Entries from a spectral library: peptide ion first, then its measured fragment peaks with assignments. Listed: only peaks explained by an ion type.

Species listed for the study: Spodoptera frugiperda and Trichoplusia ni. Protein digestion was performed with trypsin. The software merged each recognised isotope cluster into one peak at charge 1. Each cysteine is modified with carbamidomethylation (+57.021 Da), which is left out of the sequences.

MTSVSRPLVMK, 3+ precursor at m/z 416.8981
129.10 0.74 y1-H2O
130.09 0.52 y1-NH3
147.11 1.00 y1
205.10 0.50 a2
233.10 0.15 b2
278.15 0.75 y2
830.49 0.40 y7
929.56 0.17 y8
971.54 0.36 b9
1016.59 0.96 y9
1117.64 0.66 y10
Probability: 0.99

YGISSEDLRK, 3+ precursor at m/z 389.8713
129.10 0.74 y1-H2O
130.09 0.23 y1-NH3
136.08 1.00 immonium Y
143.12 0.50 int. GI-CO
147.11 0.35 y1
171.11 0.10 int. GI
193.10 0.03 a2
201.12 0.12 int. IS
221.09 0.04 b2
416.30 0.32 y3
494.26 0.06 y9-NH3 2+
531.33 0.18 y4
660.37 0.14 y5
730.37 0.13 y6-NH3
747.40 0.33 y6
816.42 0.04 y7-H2O
834.43 0.95 y7
1004.54 0.22 y9
Probability: 0.98